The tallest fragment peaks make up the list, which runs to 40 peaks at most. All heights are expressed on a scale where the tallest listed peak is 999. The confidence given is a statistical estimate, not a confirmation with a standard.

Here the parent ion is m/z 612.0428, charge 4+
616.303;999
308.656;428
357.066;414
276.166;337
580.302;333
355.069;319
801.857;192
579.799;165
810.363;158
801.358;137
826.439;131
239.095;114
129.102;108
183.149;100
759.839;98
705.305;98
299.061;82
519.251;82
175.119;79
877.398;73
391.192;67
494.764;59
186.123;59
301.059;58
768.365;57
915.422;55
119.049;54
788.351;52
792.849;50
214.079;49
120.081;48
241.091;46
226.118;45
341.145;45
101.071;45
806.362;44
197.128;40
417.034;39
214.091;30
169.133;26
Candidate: GKEDSSTPVMKDENTPIPQDTR (probable)
Modified residues: none
Mass error: -2.8 ppm
Explained intensity: 57%
Bonds covered: 9 of 21
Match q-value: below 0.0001
Protein: DIS3-like exonuclease 2 (Dis3l2, Q8CI75)
Protein positions: 199-220
Measured neutral mass: 2444.142 Da
Order not shown by the fragments: G1-K2, E3-T7, P8-N14, P16-I17
Labelled peaks: [(101.07, "immonium Q"), (169.13, "PV-CO internal"), (175.12, "y1"), (186.12, "b2"), (197.13, "PV internal"), (226.12, "PQ internal"), (276.17, "y2"), (308.66, "y5^2"), (341.15, "PQD internal"), (391.19, "y3"), (519.25, "y4"), (616.30, "y5"), (705.31, "b7"), (759.84, "b14^2"), (801.36, "b15-H2O^2"), (801.86, "b15-NH3^2"), (810.36, "b15^2"), (826.44, "y7")]

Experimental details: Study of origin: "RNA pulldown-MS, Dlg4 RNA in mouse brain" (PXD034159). The sample was obtained from Mus musculus. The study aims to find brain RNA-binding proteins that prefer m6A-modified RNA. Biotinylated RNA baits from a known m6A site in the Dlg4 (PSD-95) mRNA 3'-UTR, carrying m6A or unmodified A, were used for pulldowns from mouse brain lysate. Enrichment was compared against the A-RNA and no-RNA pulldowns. The sample: material: brain lysate; extract: RNA pulldown eluate (biotin elution). Digest: trypsin. Instrument | Q Exactive HF.